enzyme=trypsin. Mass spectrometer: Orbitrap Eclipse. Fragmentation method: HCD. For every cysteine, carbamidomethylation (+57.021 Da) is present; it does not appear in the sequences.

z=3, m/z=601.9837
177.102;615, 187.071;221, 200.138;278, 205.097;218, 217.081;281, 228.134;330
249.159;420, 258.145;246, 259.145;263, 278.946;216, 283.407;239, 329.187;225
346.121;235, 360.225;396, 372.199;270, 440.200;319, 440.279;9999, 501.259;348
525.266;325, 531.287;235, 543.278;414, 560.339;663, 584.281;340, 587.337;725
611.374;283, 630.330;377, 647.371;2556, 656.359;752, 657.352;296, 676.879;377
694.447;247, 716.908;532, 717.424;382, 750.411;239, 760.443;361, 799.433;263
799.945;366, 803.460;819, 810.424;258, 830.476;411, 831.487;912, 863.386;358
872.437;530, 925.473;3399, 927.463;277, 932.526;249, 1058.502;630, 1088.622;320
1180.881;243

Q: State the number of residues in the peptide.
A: Peptide length = 17 residues.

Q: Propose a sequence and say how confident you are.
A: ADDKLISEEGVSSLNVK
Estimated confidence: 0.99

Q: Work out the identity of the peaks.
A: 360.225 -> y3+ | 560.339 -> y5+ | 647.371 -> y6+ | 803.460 -> y8+ | 187.071 -> b2+ | 543.278 -> b5+ | 656.359 -> b6+ | 372.199 -> b7++ | 872.437 -> b8+ | 1058.502 -> b10+ | 525.266 -> b5-H2O+

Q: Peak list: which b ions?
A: b2, b5, b6, b7, b8 and b10.